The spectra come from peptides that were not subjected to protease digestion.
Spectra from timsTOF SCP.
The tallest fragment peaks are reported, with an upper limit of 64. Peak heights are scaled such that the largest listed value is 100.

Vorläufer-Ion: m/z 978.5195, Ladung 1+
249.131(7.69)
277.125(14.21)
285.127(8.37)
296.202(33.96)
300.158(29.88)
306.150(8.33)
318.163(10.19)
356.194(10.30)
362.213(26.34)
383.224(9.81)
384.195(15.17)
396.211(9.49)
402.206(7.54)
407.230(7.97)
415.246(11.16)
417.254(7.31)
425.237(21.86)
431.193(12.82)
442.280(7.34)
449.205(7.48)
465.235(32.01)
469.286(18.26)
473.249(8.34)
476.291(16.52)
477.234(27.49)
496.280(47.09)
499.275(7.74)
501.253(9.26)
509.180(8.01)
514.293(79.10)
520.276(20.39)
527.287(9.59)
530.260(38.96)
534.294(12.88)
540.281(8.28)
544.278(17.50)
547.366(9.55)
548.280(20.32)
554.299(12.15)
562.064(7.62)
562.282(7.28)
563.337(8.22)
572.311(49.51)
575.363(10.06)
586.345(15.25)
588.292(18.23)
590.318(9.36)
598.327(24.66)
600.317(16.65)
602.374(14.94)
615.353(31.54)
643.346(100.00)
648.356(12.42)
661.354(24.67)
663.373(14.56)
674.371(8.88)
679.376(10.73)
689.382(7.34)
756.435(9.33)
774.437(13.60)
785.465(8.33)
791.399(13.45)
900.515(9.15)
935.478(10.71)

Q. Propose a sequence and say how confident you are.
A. AEVLTFLDA
Conf.: 99%
Could also be: none

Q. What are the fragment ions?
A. 300.16: b3, 318.16: y3, 362.21: int LTF, 465.24: y4, 477.23: int TFLD, 496.28: b5-H2O, 514.29: b5, 548.28: y5-H2O, 643.35: b6-H2O, 661.35: b6, 679.38: y6, 756.44: b7-H2O, 774.44: b7